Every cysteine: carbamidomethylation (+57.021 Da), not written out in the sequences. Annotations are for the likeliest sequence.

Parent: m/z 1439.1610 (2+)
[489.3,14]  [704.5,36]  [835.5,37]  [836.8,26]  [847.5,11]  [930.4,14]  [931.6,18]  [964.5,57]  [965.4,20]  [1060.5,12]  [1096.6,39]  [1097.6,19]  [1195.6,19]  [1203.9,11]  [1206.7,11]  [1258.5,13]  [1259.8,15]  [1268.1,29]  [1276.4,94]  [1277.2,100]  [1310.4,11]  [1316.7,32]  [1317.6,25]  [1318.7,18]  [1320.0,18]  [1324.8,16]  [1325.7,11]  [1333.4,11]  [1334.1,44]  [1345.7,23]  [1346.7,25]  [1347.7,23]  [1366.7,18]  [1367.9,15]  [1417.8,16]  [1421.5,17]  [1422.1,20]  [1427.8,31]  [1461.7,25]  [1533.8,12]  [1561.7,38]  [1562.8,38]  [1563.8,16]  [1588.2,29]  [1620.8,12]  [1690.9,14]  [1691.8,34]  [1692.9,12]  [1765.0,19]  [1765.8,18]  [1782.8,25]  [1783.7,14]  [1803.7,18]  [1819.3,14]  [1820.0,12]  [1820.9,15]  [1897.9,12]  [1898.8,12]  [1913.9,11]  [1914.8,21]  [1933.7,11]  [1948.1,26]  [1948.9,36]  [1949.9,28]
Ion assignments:
489.3,y4
704.5,y6
835.5,y7
930.4,b8
964.5,y8
965.4,y8 iso1
1258.5,y10
1276.4,y21^2
1316.7,b11
1317.6,b11 iso1
1333.4,y22^2
1345.7,y11
1417.8,b12
1561.7,y13
1562.8,y13 iso1
1690.9,y14
1765.0,b15-H2O
1782.8,b15
1783.7,b15 iso1
1913.9,b16
1948.1,y16
1948.9,y16 iso1
Leading candidate: VINPETYIEQETDSYMEMNTTQIK (0.99)
Mods: none; Chemical formula: C123H193N29O46S2; Calculated mass: 2876.3096 Da; Mass error: -0.7 ppm; Intensity explained: 41%; Bonds covered: 13 of 23; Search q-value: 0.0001; Taxon: Eubacterium limosum

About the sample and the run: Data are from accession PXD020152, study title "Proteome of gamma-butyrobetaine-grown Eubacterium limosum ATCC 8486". The sample under study is from Eubacterium limosum. Protease for the digest: trypsin. The peptides were measured on Orbitrap Fusion. Fragments were measured at unit resolution, so match them within 0.5 m/z.